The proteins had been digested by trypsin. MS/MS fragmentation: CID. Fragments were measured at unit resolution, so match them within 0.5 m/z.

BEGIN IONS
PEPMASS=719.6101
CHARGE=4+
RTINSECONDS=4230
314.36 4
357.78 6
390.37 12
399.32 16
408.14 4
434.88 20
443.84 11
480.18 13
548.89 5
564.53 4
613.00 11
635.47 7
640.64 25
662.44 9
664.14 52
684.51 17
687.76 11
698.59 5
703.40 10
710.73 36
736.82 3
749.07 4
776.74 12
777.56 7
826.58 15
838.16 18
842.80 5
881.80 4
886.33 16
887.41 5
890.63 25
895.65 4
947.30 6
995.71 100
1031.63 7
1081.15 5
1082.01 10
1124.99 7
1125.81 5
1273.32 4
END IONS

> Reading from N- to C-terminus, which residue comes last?
It is arginine (R).

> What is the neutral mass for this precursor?
First m/z − 1.00728, then × 4: 2874.411 Da.

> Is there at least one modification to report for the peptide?
Yes, this peptide carries a TMT 6/10/11-plex tag on the N-terminus.

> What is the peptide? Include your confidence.
(tmt)-IHFSTAPIQVFSTYSNEDYDRR, 99%

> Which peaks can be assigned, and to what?
703.40	y11++
776.74	y12++
826.58	y13++
890.63	y14++
947.30	y15++
995.71	y16++
664.14	y16+++
687.76	y17+++
1082.01	y18++
480.18	b2
357.78	b4++
408.14	b5++
886.33	b6
443.84	b6++
548.89	b8++
613.00	b9++
662.44	b10++
1273.32	b20++
887.41	b6 iso1

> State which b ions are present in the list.
b2, b4, b5, b6, b8, b9, b10 and b20.